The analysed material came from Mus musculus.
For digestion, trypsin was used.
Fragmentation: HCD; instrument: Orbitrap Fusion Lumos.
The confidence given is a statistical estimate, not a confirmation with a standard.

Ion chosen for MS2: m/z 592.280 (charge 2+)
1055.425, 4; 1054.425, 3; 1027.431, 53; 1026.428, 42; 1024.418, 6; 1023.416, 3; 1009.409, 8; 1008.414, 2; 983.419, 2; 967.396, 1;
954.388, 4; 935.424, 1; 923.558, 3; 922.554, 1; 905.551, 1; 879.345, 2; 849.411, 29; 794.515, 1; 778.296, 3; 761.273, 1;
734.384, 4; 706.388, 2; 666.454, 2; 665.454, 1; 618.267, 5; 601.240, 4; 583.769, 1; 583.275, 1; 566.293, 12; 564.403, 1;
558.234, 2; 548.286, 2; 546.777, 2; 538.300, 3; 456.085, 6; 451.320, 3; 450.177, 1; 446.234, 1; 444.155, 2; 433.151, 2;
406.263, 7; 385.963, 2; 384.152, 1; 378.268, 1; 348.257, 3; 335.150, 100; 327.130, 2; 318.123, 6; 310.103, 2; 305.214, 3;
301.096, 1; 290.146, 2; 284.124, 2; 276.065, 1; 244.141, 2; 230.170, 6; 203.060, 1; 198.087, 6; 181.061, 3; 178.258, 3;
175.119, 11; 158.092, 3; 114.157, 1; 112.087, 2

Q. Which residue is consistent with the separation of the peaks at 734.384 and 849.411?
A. With a residue mass of 115.027, aspartate (D) matches the gap of 115.027.

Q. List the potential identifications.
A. [+304.2071]-TC[+57.0215]PADC[+57.0215]R
Estimated confidence: 0.99

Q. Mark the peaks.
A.
- y1, 175.119
- y2, 335.150
- y3, 450.177
- y5, 618.267
- y6, 778.296
- b1, 406.263
- b2, 566.293
- b4, 734.384
- b5, 849.411
- y1-NH3, 158.092
- y2-NH3, 318.123
- y3-NH3, 433.151
- y5-NH3, 601.240
- y6-NH3, 761.273
- b2-H2O, 548.286
- a1, 378.268
- a2, 538.300
- a4, 706.388
- parent-H2O 2+, 583.275
- parent-NH3 2+, 583.769
- internal DC[+57.0215], 276.065
- internal PAD, 284.124
- internal C[+57.0215]PAD, 444.155
- imm(R-NH3), 112.087
- tag ion, 305.214